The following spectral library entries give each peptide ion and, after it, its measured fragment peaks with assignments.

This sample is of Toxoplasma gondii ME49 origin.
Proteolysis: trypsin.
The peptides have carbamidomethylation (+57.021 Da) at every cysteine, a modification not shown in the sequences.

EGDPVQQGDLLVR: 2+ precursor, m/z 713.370
169.126	337	?
175.116	353	y1
242.123	242	?
274.187	169	y2
452.208	332	?
500.346	268	?
519.205	169	?
546.269	185	?
547.282	219	?
554.311	221	y10-NH3 2+
562.823	999	y10 2+
567.255	180	?
614.297	435	?
616.243	203	?
620.299	183	?
625.283	208	?
642.420	183	?
649.462	297	?
672.404	583	y6
695.340	314	?
704.332	299	?
704.849	241	p-NH3 2+
741.382	259	?
747.432	355	?
754.273	173	?
777.384	203	?
798.415	275	?
798.919	435	?
799.422	493	?
800.463	615	y7
833.437	176	?
834.441	371	?
835.420	360	?
928.521	968	y8
965.481	251	?
966.471	538	?
1094.524	275	?
1095.527	575	?
1124.641	193	y10
1166.558	243	?
Confidence: confident

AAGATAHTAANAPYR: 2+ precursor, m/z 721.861
175.119	158	y1
200.103	106	b3
354.177	179	b5-H2O
372.188	167	b5
418.209	102	y3-NH3
425.215	231	b6-H2O
435.235	158	y3
491.748	298	y9-H2O 2+
500.752	278	y9 2+
506.273	101	y4
552.289	162	a7
580.284	239	b7
586.795	166	y11 2+
592.572	101	?
620.314	104	y5
622.313	96	y12 2+
626.413	279	?
632.475	99	?
639.367	102	?
641.817	104	y13-H2O 2+
650.823	287	y13 2+
653.947	194	?
657.112	251	?
662.719	100	?
672.854	98	?
673.624	209	?
681.332	192	b8
691.351	192	y6
700.679	117	?
703.851	113	?
712.855	730	p-H2O 2+
713.347	155	p-NH3 2+
762.390	465	y7
863.437	999	y8
884.873	94	?
928.961	117	?
1000.496	873	y9
1008.487	143	b12
1071.533	298	y10
1172.586	202	y11
Confidence: confident